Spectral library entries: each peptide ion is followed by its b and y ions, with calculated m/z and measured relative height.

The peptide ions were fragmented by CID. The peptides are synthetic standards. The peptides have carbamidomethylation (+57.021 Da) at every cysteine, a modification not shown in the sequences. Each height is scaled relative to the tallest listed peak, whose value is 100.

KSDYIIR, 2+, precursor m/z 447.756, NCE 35
- 766.409 | 100 [y6]
- 720.393 | 4 [b6]
- 679.377 | 28 [y5]
- 607.309 | 2 [b5]
- 564.350 | 24 [y4]
- 494.225 | 1 [b4]
- 401.287 | 6 [y3]
- 360.700 | 1 [b6++]
- 340.192 | 1 [y5++]
- 331.161 | 9 [b3]
- 304.158 | 1 [b5++]
- 288.203 | 3 [y2]
- 282.679 | 1 [y4++]
- 216.134 | 2 [b2]
- 175.119 | 6 [y1]

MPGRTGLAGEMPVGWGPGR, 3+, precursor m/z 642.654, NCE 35
- 1540.740 | 1 [b15]
- 1354.661 | 1 [b14]
- 1213.578 | 1 [y12]
- 1198.571 | 1 [b12]
- 1142.541 | 2 [y11]
- 1101.518 | 32 [b11]
- 1085.520 | 2 [y10]
- 970.477 | 19 [b10]
- 956.477 | 9 [y9]
- 897.957 | 28 [y18++]
- 876.421 | 3 [b18++]
- 849.431 | 11 [y17++]
- 847.911 | 4 [b17++]
- 841.435 | 7 [b9]
- 825.437 | 100 [y8]
- 799.384 | 10 [b16++]
- 784.413 | 10 [b8]
- 770.874 | 43 [b15++]
- 742.869 | 4 [y15++]
- 728.384 | 12 [y7]
- 713.376 | 4 [b7]
- 692.346 | 1 [y14++]
- 677.834 | 10 [b14++]
- 663.835 | 3 [y13++]
- 649.323 | 4 [b13++]
- 629.315 | 46 [y6]
- 607.293 | 7 [y12++]
- 600.292 | 11 [b6]
- 599.789 | 17 [b12++]
- 572.294 | 17 [y5]
- 571.774 | 21 [y11++]
- 551.263 | 85 [b11++]
- 543.271 | 6 [b5]
- 543.263 | 6 [y10++]
- 485.742 | 36 [b10++]
- 478.742 | 21 [y9++]
- 442.223 | 4 [b4]
- 421.221 | 2 [b9++]
- 413.222 | 55 [y8++]
- 392.710 | 2 [b8++]
- 386.215 | 31 [y4]
- 357.192 | 2 [b7++]
- 329.193 | 5 [y3]
- 315.161 | 1 [y6++]
- 300.650 | 1 [b6++]
- 286.651 | 1 [y5++]
- 272.139 | 1 [b5++]
- 232.140 | 1 [y2]
- 229.101 | 1 [b2]

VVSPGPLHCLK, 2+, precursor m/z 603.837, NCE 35
- 1107.598 | 1 [y10]
- 1060.561 | 2 [b10]
- 1008.530 | 15 [y9]
- 947.477 | 2 [b9]
- 921.497 | 20 [y8]
- 824.445 | 6 [y7]
- 787.446 | 2 [b8]
- 767.423 | 6 [y6]
- 670.370 | 1 [y5]
- 650.387 | 1 [b7]
- 557.286 | 4 [y4]
- 554.303 | 4 [y10++]
- 537.303 | 1 [b6]
- 530.784 | 1 [b10++]
- 504.768 | 100 [y9++]
- 474.242 | 1 [b9++]
- 461.252 | 71 [y8++]
- 440.250 | 1 [b5]
- 420.228 | 3 [y3]
- 412.726 | 14 [y7++]
- 394.227 | 1 [b8++]
- 384.215 | 3 [y6++]
- 383.229 | 1 [b4]
- 335.689 | 1 [y5++]
- 286.176 | 5 [b3]
- 260.197 | 1 [y2]
- 199.144 | 3 [b2]

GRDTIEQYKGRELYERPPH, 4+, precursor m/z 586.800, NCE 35
- 1196.617 | 1 [y9]
- 1091.548 | 1 [b9]
- 1066.032 | 1 [y17++]
- 1046.532 | 1 [b17++]
- 1040.516 | 2 [y8]
- 1008.518 | 4 [y16++]
- 998.006 | 1 [b16++]
- 963.453 | 12 [b8]
- 957.995 | 1 [y15++]
- 919.955 | 3 [b15++]
- 911.473 | 6 [y7]
- 901.453 | 16 [y14++]
- 855.434 | 1 [b14++]
- 836.931 | 34 [y13++]
- 800.390 | 25 [b7]
- 798.389 | 9 [y6]
- 773.902 | 40 [b13++]
- 772.902 | 100 [y12++]
- 763.057 | 1 [y18+++]
- 730.375 | 7 [b18+++]
- 717.360 | 4 [b12++]
- 711.024 | 28 [y17+++]
- 698.024 | 4 [b17+++]
- 691.370 | 85 [y11++]
- 672.331 | 68 [b6]
- 665.673 | 33 [b16+++]
- 638.999 | 4 [y15+++]
- 635.326 | 14 [y5]
- 627.323 | 80 [y10++]
- 613.639 | 6 [b15+++]
- 601.304 | 4 [y14+++]
- 598.812 | 4 [y9++]
- 574.788 | 5 [b10++]
- 570.625 | 5 [b14+++]
- 558.290 | 27 [y13+++]
- 543.289 | 26 [b5]
- 520.762 | 3 [y8++]
- 516.271 | 11 [b13+++]
- 515.604 | 27 [y12+++]
- 506.283 | 8 [y4]
- 482.230 | 4 [b8++]
- 478.576 | 11 [b12+++]
- 461.249 | 10 [y11+++]
- 456.240 | 6 [y7++]
- 435.562 | 5 [b11+++]
- 430.204 | 13 [b4]
- 418.551 | 1 [y10+++]
- 400.698 | 5 [b7++]
- 399.698 | 4 [y6++]
- 399.544 | 4 [y9+++]
- 364.521 | 1 [b9+++]
- 350.182 | 7 [y3]
- 347.510 | 1 [y8+++]
- 336.669 | 2 [b6++]
- 329.157 | 6 [b3]
- 318.167 | 1 [y5++]
- 304.496 | 2 [y7+++]
- 272.148 | 1 [b5++]
- 266.801 | 1 [y6+++]
- 253.645 | 5 [y4++]
- 253.130 | 5 [y2]
- 214.130 | 3 [b2]
- 212.447 | 1 [y5+++]
- 175.595 | 1 [y3++]

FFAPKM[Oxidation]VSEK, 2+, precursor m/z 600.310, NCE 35
- 1053.507 | 8 [b9]
- 1052.544 | 2 [y9]
- 924.465 | 3 [b8]
- 905.476 | 47 [y8]
- 837.433 | 4 [b7]
- 834.439 | 100 [y7]
- 738.364 | 3 [b6]
- 737.386 | 5 [y6]
- 609.291 | 4 [y5]
- 591.329 | 22 [b5]
- 527.257 | 8 [b9++]
- 526.776 | 15 [y9++]
- 463.234 | 1 [b4]
- 462.256 | 3 [y4]
- 453.242 | 87 [y8++]
- 419.220 | 1 [b7++]
- 417.723 | 27 [y7++]
- 369.197 | 6 [y6++]
- 366.181 | 19 [b3]
- 363.187 | 4 [y3]
- 296.168 | 6 [b5++]
- 295.144 | 51 [b2]
- 276.155 | 1 [y2]

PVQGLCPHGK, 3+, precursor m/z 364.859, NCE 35
- 896.441 | 1 [y8]
- 768.382 | 7 [y7]
- 711.361 | 1 [y6]
- 655.323 | 4 [b6]
- 598.277 | 22 [y5]
- 498.258 | 38 [y9++]
- 495.293 | 40 [b5]
- 473.732 | 3 [b9++]
- 448.724 | 58 [y8++]
- 445.221 | 8 [b8++]
- 438.246 | 100 [y4]
- 384.695 | 31 [y7++]
- 382.208 | 22 [b4]
- 356.184 | 10 [y6++]
- 341.193 | 10 [y3]
- 325.187 | 19 [b3]
- 299.642 | 20 [y5++]
- 219.627 | 17 [y4++]
- 204.134 | 11 [y2]
- 197.128 | 28 [b2]
- 171.100 | 1 [y3++]
- 147.113 | 1 [y1]

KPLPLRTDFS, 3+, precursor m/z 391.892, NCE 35
- 948.515 | 1 [y8]
- 921.552 | 1 [b8]
- 835.431 | 1 [y7]
- 806.525 | 1 [b7]
- 738.378 | 1 [y6]
- 705.477 | 1 [b6]
- 625.294 | 1 [y5]
- 549.376 | 1 [b5]
- 534.814 | 100 [b9++]
- 523.287 | 1 [y9++]
- 474.761 | 1 [y8++]
- 469.193 | 1 [y4]
- 461.279 | 5 [b8++]
- 436.292 | 1 [b4]
- 418.219 | 1 [y7++]
- 403.766 | 1 [b7++]
- 369.693 | 1 [y6++]
- 368.145 | 1 [y3]
- 353.242 | 4 [b6++]
- 339.239 | 1 [b3]
- 313.151 | 1 [y5++]
- 275.192 | 1 [b5++]
- 253.118 | 1 [y2]
- 226.155 | 1 [b2]
- 170.123 | 1 [b3++]

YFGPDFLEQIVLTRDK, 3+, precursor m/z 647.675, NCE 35
- 1422.730 | 1 [b12]
- 1309.646 | 1 [b11]
- 1214.710 | 1 [y10]
- 1210.578 | 1 [b10]
- 1101.626 | 1 [y9]
- 1097.494 | 1 [b9]
- 972.584 | 1 [y8]
- 969.435 | 1 [b8]
- 897.957 | 1 [b15++]
- 889.478 | 8 [y15++]
- 844.525 | 1 [y7]
- 840.443 | 1 [b14++]
- 840.393 | 1 [b7]
- 815.944 | 100 [y14++]
- 787.433 | 8 [y13++]
- 738.906 | 1 [y12++]
- 731.441 | 1 [y6]
- 727.309 | 1 [b6]
- 681.393 | 2 [y11++]
- 632.373 | 1 [y5]
- 607.859 | 1 [y10++]
- 580.240 | 1 [b5]
- 551.317 | 1 [y9++]
- 519.289 | 1 [y4]
- 486.795 | 1 [y8++]
- 465.213 | 1 [b4]
- 422.766 | 1 [y7++]
- 418.241 | 1 [y3]
- 368.160 | 1 [b3]
- 366.224 | 1 [y6++]
- 316.690 | 1 [y5++]
- 311.139 | 5 [b2]
- 262.140 | 1 [y2]
- 260.148 | 1 [y4++]

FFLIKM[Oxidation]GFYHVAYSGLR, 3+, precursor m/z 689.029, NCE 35
- 1416.673 | 1 [y12]
- 1300.655 | 1 [b10]
- 1269.637 | 1 [y11]
- 1212.616 | 1 [y10]
- 1163.596 | 9 [b9]
- 1065.548 | 4 [y9]
- 1000.532 | 7 [b8]
- 959.506 | 10 [y16++]
- 945.984 | 6 [b16++]
- 902.484 | 69 [y8]
- 889.442 | 6 [b15++]
- 885.972 | 34 [y15++]
- 860.931 | 5 [b14++]
- 853.464 | 12 [b7]
- 829.430 | 41 [y14++]
- 817.415 | 10 [b13++]
- 796.443 | 11 [b6]
- 772.888 | 54 [y13++]
- 765.425 | 45 [y7]
- 735.884 | 15 [b12++]
- 708.840 | 19 [y12++]
- 700.365 | 9 [b11++]
- 666.357 | 100 [y6]
- 650.831 | 30 [b10++]
- 649.407 | 9 [b5]
- 635.322 | 16 [y11++]
- 606.812 | 6 [y10++]
- 595.320 | 29 [y5]
- 582.302 | 8 [b9++]
- 533.277 | 6 [y9++]
- 521.312 | 5 [b4]
- 451.746 | 16 [y8++]
- 432.257 | 9 [y4]
- 427.236 | 3 [b7++]
- 408.228 | 18 [b3]
- 383.216 | 1 [y7++]
- 345.224 | 3 [y3]
- 333.682 | 2 [y6++]
- 325.207 | 1 [b5++]
- 298.164 | 2 [y5++]
- 295.144 | 20 [b2]
- 288.203 | 2 [y2]